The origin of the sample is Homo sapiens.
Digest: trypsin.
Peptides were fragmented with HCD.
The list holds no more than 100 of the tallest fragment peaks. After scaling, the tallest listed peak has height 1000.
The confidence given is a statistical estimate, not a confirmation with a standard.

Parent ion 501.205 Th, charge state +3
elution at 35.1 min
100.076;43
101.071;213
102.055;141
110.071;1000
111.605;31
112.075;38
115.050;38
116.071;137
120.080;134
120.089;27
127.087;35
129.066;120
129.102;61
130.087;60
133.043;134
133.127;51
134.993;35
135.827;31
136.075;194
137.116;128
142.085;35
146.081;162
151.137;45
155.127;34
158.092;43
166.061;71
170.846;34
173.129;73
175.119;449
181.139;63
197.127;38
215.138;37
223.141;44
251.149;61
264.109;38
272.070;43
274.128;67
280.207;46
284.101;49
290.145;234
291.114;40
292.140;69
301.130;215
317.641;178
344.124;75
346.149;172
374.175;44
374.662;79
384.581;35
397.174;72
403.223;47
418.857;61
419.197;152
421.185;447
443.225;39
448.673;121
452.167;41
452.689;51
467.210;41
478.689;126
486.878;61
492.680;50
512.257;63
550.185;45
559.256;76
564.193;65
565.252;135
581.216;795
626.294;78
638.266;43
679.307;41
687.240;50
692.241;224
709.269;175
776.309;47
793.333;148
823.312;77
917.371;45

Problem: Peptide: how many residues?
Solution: 13 residues long.

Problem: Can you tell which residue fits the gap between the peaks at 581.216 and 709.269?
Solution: Gap 128.053: glutamine (Q), residue mass 128.059.

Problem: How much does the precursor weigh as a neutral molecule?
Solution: Subtract 1.00728 from the m/z and multiply the result by 3: 1500.593 Da.

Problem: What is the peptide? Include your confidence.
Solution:
1. GPHC(cam)LNGGQC(cam)MDR | 99%

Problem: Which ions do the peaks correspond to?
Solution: 101.07 Q immonium; 110.07 H immonium; 115.05 internal GG; 127.09 a2; 133.04 C(cam) immonium; 158.09 y1-17; 175.12 y1; 274.13 b3-18; 290.15 y2; 291.11 y4^2; 292.14 b3; 397.17 b8^2; 421.19 y3; 452.17 b4; 452.69 b9-17^2; 564.19 y4-17; 565.25 b5; 581.22 y4; 679.31 b6; 692.24 y5-17; 709.27 y5; 776.31 b8-17; 793.33 b8; 823.31 y7

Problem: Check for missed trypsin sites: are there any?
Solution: None.

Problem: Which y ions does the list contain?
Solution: y1, y2, y3, y4, y5 and y7.

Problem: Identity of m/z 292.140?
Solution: m/z 292.140, ion b3, the first 3 residues (GPH), charge 1+.

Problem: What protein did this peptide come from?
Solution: Neurogenic locus notch homolog protein 2 (NOTCH2, Q04721), residues 1232 to 1244.